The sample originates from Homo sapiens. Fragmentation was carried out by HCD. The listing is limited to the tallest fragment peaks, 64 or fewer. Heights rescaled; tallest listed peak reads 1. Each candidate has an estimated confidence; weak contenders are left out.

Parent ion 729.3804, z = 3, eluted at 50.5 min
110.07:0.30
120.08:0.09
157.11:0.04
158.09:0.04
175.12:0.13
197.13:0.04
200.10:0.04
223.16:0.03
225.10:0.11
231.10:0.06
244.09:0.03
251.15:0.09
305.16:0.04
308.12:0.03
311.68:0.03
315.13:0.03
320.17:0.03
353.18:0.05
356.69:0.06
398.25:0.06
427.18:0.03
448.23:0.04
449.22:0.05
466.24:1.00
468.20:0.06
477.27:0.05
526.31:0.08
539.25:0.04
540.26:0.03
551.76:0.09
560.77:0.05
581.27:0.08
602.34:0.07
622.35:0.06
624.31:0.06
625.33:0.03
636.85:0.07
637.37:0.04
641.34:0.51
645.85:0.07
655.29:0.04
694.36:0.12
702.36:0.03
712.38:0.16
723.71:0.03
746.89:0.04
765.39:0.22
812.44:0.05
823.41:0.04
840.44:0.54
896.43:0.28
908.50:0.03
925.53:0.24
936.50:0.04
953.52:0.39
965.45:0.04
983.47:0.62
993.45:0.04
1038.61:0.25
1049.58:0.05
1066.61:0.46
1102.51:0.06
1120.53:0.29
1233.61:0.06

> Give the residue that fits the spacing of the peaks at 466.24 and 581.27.
The separation is 115.03, consistent with aspartate (D) at residue mass 115.03.

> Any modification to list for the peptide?
No modifications to list.

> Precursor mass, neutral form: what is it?
Taking the proton mass 1.00728 off the m/z and then multiplying by 3 gives 2185.119 Da.

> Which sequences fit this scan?
RQLQDAQILHSMAIDSGFR, 0.99

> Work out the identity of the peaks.
- 110.07: imm(H)
- 120.08: imm(F)
- 157.11: y1-H2O
- 158.09: y1-NH3
- 175.12: y1
- 200.10: int AQ
- 223.16: int LH-CO
- 225.10: int HS
- 244.09: int QD
- 251.15: int LH
- 305.16: y2-NH3
- 315.13: int QDA
- 356.69: b6^2+
- 398.25: b3
- 427.18: int HSMA
- 448.23: y4-H2O
- 449.22: y4-NH3
- 466.24: y4
- 477.27: b8^2+
- 526.31: b4
- 551.76: y10-H2O^2+
- 560.77: y10^2+
- 581.27: y5
- 602.34: b10^2+
- 624.31: b5-NH3
- 636.85: b11-H2O^2+
- 641.34: b5
- 645.85: b11^2+
- 694.36: y6
- 702.36: b12-H2O^2+
- 712.38: b6
- 723.71: prec-NH3^3+
- 746.89: b13^2+
- 765.39: y7
- 812.44: a7
- 823.41: b7-NH3
- 840.44: b7
- 896.43: y8
- 925.53: a8
- 936.50: b8-NH3
- 953.52: b8
- 965.45: y9-H2O
- 983.47: y9
- 1038.61: a9
- 1049.58: b9-NH3
- 1066.61: b9
- 1102.51: y10-H2O
- 1120.53: y10
- 1233.61: y11

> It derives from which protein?
tRNA wybutosine-synthesizing protein 3 homolog (TYW3, Q6IPR3), residues 110 to 128.

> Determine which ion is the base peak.
The peak at m/z 466.24 is assigned to y4, which represents the last 4 residues (SGFR), charge 1+.

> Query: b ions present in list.
b3, b4, b5, b6, b7, b8, b9, b10, b11 and b13.